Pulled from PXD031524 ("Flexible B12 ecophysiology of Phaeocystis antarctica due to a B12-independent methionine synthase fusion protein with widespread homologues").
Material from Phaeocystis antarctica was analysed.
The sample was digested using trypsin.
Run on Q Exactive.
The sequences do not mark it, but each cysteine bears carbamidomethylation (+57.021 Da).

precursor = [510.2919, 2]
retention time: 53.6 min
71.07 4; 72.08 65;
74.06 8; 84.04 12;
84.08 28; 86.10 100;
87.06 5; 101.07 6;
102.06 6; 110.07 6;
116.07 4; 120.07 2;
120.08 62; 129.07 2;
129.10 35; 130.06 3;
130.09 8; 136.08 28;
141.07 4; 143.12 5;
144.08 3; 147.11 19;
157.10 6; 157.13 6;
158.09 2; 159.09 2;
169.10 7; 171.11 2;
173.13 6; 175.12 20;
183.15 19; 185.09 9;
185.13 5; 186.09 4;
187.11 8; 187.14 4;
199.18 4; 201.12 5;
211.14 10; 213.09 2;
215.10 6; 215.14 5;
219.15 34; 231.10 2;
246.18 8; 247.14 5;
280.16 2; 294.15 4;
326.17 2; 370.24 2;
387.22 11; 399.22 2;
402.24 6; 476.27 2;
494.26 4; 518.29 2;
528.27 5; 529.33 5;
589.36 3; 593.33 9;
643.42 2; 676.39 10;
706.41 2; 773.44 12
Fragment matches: y1+ 147.11 | y2+ 246.18 | y4+ 476.27 | y6+ 676.39 | y7+ 773.44 | y7++ 387.22 | b2+ 247.14 | y1-H2O+ 129.10 | y1-NH3+ 130.09 | a2+ 219.15 | internal PS-CO 157.10 | internal SL-CO 173.13 | internal PS 185.09 | internal LT-CO 187.14 | internal SL 201.12 | internal TE-H2O 213.09 | internal LT 215.14 | internal TE 231.10 | internal PSLT 399.22 | internal PSLTE 528.27 | V immonium 72.08 | T immonium 74.06 | E-H2O immonium 84.04 | K-NH3 immonium 84.08 | L/I immonium 86.10 | E immonium 102.06 | F immonium 120.08
Suggested sequence: FVPSLTEVK, probability 99%
Modifications: none; Elemental formula: C48H78N10O14; Calculated mass: 1018.5699 Da; Error: -0.6 ppm; Matched intensity: 69%; Bonds covered: 5 of 8; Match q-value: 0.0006; From protein: Ycf80 (ycf80, G9FIB4); Position in protein: 237-245; Order not shown by the fragments: F1-V2, S4-L5, T6-E7